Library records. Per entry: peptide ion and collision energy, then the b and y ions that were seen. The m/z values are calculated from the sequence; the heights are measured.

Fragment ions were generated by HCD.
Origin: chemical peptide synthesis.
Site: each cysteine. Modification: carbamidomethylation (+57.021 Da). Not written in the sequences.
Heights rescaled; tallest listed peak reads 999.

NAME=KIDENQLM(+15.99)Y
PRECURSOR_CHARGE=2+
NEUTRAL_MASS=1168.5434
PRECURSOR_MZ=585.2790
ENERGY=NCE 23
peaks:
(182.0812 473) [y1]
(242.1863 28) [b2]
(329.1166 721) [y2]
(357.2133 55) [b3]
(364.6823 165) [b6 2+]
(421.2243 408) [b7 2+]
(442.2006 132) [y3]
(494.7420 632) [b8 2+]
(570.2592 40) [y4]
(684.3021 68) [y5]
(728.3574 411) [b6]
(841.4414 999) [b7]
(928.3717 29) [y7]
(988.4768 636) [b8]
$$$$

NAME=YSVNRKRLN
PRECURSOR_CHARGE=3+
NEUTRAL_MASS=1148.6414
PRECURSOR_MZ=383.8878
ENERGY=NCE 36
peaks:
(133.0608 83) [y1]
(246.1448 34) [y2]
(251.1026 24) [b2]
(343.7246 49) [y5 2+]
(374.7086 13) [b6 2+]
(400.7461 63) [y6 2+]
(402.2459 46) [y3]
(450.2803 249) [y7 2+]
(452.7592 11) [b7 2+]
(493.7963 999) [y8 2+]
(530.3409 131) [y4]
$$$$

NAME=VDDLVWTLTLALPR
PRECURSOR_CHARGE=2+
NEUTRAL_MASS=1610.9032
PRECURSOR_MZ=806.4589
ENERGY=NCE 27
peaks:
(175.1190 25) [y1]
(215.1026 28) [b2]
(272.1717 177) [y2]
(330.1296 335) [b3]
(385.2558 124) [y3]
(443.2137 332) [b4]
(456.2929 137) [y4]
(542.2820 108) [b5]
(569.3770 45) [y5]
(670.4246 215) [y6]
(783.5087 176) [y7]
(884.5564 422) [y8]
(1070.6357 999) [y9]
(1169.7041 182) [y10]
$$$$

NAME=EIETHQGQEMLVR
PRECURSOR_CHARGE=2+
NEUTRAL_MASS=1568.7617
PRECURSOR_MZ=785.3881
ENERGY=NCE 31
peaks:
(175.1190 212) [y1]
(243.1339 131) [b2]
(274.1874 66) [y2]
(372.1765 71) [b3]
(387.2714 70) [y3]
(473.2242 37) [b4]
(480.7502 12) [y8 2+]
(518.3119 142) [y4]
(526.7358 17) [b9 2+]
(549.2797 491) [y9 2+]
(599.8035 314) [y10 2+]
(610.2831 97) [b5]
(647.3545 103) [y5]
(664.3248 186) [y11 2+]
(720.8668 90) [y12 2+]
(738.3417 118) [b6]
(775.4131 84) [y6]
(795.3632 17) [b7]
(832.4346 999) [y7]
(923.4218 46) [b8]
(960.4931 827) [y8]
(1052.4644 46) [b9]
(1097.5520 412) [y9]
(1183.5048 36) [b10]
(1198.5997 194) [y10]
(1296.5889 23) [b11]
(1327.6423 155) [y11]
(1395.6573 22) [b12]
$$$$

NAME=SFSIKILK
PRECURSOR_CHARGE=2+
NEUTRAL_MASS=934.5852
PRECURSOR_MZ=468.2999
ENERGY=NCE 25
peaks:
(147.1128 149) [y1]
(235.1077 306) [b2]
(260.1969 50) [y2]
(322.1397 70) [b3]
(351.2496 191) [y6 2+]
(373.2809 59) [y3]
(424.7838 181) [y7 2+]
(435.2238 21) [b4]
(501.3759 94) [y4]
(563.3188 21) [b5]
(614.4600 114) [y5]
(676.4028 82) [b6]
(701.4920 999) [y6]
(789.4869 118) [b7]
(848.5604 18) [y7]
$$$$

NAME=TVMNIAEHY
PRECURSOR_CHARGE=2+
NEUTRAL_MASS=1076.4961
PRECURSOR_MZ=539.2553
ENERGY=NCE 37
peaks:
(182.0812 412) [y1]
(201.1234 504) [b2]
(319.1401 999) [y2]
(448.1827 178) [y3]
(519.2198 302) [y4]
(632.3038 134) [y5]
(746.3468 130) [y6]
(877.3873 284) [y7]
$$$$

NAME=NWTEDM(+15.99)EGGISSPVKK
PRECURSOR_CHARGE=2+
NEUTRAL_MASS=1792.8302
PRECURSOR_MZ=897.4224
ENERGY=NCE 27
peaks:
(147.1128 153) [y1]
(275.2078 242) [y2]
(301.1295 999) [b2]
(402.1772 247) [b3]
(471.3289 497) [y4]
(558.3610 199) [y5]
(645.3930 382) [y6]
(646.2467 111) [b5]
(696.8374 105) [y13 2+]
(747.3613 661) [y14 2+]
(815.4985 192) [y8]
(840.4009 203) [y15 2+]
(872.5200 328) [y9]
(922.3247 117) [b7]
(1001.5626 171) [y10]
(1148.5980 200) [y11]
(1263.6249 244) [y12]
(1392.6675 370) [y13]
(1493.7152 642) [y14]
(1519.6370 110) [b14]
$$$$

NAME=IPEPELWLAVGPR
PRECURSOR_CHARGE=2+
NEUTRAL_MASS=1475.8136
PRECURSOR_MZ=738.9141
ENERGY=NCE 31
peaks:
(175.1190 14) [y1]
(211.1441 176) [b2]
(272.1717 24) [y2]
(329.1932 140) [y3]
(340.1867 301) [b3]
(428.2616 72) [y4]
(437.2395 7) [b4]
(499.2987 185) [y5]
(566.2820 55) [b5]
(569.3244 590) [y10 2+]
(612.3828 238) [y6]
(633.8457 14) [y11 2+]
(679.3661 15) [b6]
(682.3721 193) [y12 2+]
(798.4621 343) [y7]
(865.4454 23) [b7]
(911.5461 235) [y8]
(978.5295 3) [b8]
(1040.5887 102) [y9]
(1049.5667 6) [b9]
(1137.6415 999) [y10]
(1148.6350 7) [b10]
(1266.6841 253) [y11]
(1363.7368 90) [y12]
$$$$

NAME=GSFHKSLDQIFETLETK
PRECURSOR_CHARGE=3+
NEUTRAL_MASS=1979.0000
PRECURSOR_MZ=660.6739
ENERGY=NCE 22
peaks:
(145.0608 28) [b2]
(147.1128 69) [y1]
(248.1605 161) [y2]
(377.2031 57) [y3]
(379.2032 29) [b7 2+]
(429.1881 41) [b4]
(434.2266 101) [y7 2+]
(436.7167 130) [b8 2+]
(490.2871 33) [y4]
(490.7686 41) [y8 2+]
(500.7460 295) [b9 2+]
(557.2831 734) [b5]
(557.2880 734) [b10 2+]
(591.3348 145) [y5]
(630.8222 219) [b11 2+]
(695.3435 114) [b12 2+]
(720.3774 280) [y6]
(745.8674 68) [b13 2+]
(776.4169 93) [y13 2+]
(802.4094 54) [b14 2+]
(844.9464 96) [y14 2+]
(866.9307 177) [b15 2+]
(867.4458 999) [y7]
(872.4261 73) [b8]
(917.4545 71) [b16 2+]
(918.4805 56) [y15 2+]
(980.5299 146) [y8]
(1000.4847 85) [b9]
(1108.5885 41) [y9]
(1113.5687 58) [b10]
$$$$

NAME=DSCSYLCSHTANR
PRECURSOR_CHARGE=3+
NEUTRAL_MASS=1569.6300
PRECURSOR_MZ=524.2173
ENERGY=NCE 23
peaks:
(203.0663 158) [b2]
(289.1619 11) [y2]
(299.6564 8) [y5 2+]
(343.1725 27) [y6 2+]
(363.0969 55) [b3]
(423.1878 148) [y7 2+]
(450.1289 17) [b4]
(461.2467 29) [y4]
(479.7298 302) [y8 2+]
(561.2615 442) [y9 2+]
(604.7775 999) [y10 2+]
(684.7928 706) [y11 2+]
(728.3088 14) [y12 2+]
(845.3683 36) [y7]
$$$$

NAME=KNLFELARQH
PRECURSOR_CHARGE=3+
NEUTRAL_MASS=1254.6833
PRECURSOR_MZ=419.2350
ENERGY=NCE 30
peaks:
(156.0768 845) [y1]
(220.6219 15) [y3 2+]
(243.1452 84) [b2]
(256.1404 99) [y4 2+]
(284.1353 43) [y2]
(312.6824 399) [y5 2+]
(356.2292 116) [b3]
(377.2037 209) [y6 2+]
(440.2365 346) [y3]
(450.7379 681) [y7 2+]
(486.7849 151) [b8 2+]
(503.2976 149) [b4]
(507.2800 543) [y8 2+]
(511.2736 999) [y4]
(550.8142 151) [b9 2+]
(564.3015 810) [y9 2+]
(624.3576 705) [y5]
(632.3402 249) [b5]
(753.4002 694) [y6]
(900.4686 643) [y7]
(1013.5527 14) [y8]
$$$$

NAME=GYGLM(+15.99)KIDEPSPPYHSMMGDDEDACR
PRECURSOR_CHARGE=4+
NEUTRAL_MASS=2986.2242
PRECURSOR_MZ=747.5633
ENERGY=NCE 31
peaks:
(175.1190 199) [y1]
(221.0921 255) [b2]
(278.1135 172) [b3]
(335.1496 75) [y2]
(406.1867 322) [y3]
(521.2137 278) [y4]
(538.2330 107) [b5]
(560.7708 55) [b10 2+]
(594.2289 71) [y15 3+]
(650.2562 196) [y5]
(666.3279 66) [b6]
(765.2832 163) [y6]
(779.4120 88) [b7]
(842.3134 170) [y14 2+]
(890.8398 999) [y15 2+]
(894.4390 163) [b8]
(934.3558 122) [y16 2+]
(937.3316 251) [y8]
(982.8822 154) [y17 2+]
(1023.4816 302) [b9]
(1068.3721 148) [y9]
(1286.4446 157) [y11]
$$$$

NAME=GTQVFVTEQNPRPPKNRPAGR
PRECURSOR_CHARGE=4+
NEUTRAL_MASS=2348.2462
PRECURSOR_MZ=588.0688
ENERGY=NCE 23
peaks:
(159.0764 30) [b2]
(287.1350 130) [b3]
(386.2034 145) [b4]
(496.6149 27) [y13 3+]
(533.2719 67) [b5]
(539.6291 97) [y14 3+]
(573.3116 322) [y15 3+]
(606.3345 425) [y16 3+]
(632.3402 30) [b6]
(650.6816 12) [b17 3+]
(655.3573 999) [y17 3+]
(688.3801 370) [y18 3+]
(725.7188 27) [b20 3+]
(731.0663 46) [y19 3+]
(776.3994 22) [b14 2+]
$$$$